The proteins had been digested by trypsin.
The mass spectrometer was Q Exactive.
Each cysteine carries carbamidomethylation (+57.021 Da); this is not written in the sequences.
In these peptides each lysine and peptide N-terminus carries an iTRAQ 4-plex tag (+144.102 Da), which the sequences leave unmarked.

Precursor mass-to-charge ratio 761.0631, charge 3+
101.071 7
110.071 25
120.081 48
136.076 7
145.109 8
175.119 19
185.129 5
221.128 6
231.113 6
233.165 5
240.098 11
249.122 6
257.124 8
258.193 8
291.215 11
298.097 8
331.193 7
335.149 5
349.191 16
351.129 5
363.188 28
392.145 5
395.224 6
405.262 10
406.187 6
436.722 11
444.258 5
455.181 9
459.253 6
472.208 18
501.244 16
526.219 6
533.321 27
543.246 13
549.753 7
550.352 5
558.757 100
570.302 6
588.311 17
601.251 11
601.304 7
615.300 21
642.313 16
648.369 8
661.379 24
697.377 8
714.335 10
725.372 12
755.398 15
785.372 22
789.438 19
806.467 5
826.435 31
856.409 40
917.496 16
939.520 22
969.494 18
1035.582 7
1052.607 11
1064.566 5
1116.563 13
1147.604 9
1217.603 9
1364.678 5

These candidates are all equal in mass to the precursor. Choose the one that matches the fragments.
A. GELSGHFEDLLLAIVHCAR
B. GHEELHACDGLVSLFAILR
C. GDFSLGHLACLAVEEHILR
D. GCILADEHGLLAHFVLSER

A, that is, GELSGHFEDLLLAIVHCAR.

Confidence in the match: firm
Fragment assignments:
110.071: immonium H
120.081: immonium F
145.109: tag ion
175.119: y1
185.129: int(LA)
298.097: int(HC)
363.188: b6(2+)
392.145: int(FED)
406.187: y3
436.722: b7(2+)
444.258: b3
501.244: b8(2+)
526.219: y4-NH3
543.246: y4
549.753: b9-H2O(2+)
558.757: b9(2+)
570.302: b5-H2O
588.311: b5
615.300: b10(2+)
642.313: y5
697.377: a6
725.372: b6
755.398: y6
826.435: y7
939.520: y8
1035.582: y9-NH3
1052.607: y9
Probably mixed in: LFQQQQFTFIAALEHCR, charge 3, m/z 761.06; its peaks: y2 335.149, b2 405.262, y3 472.208, b3 533.321, y4 601.251, b4 661.379, y5 714.335, y6 785.372, b5 789.438, y7 856.409, b6 917.496, y8 969.494, b7 1064.566, y9 1116.563, y10 1217.603, y11 1364.678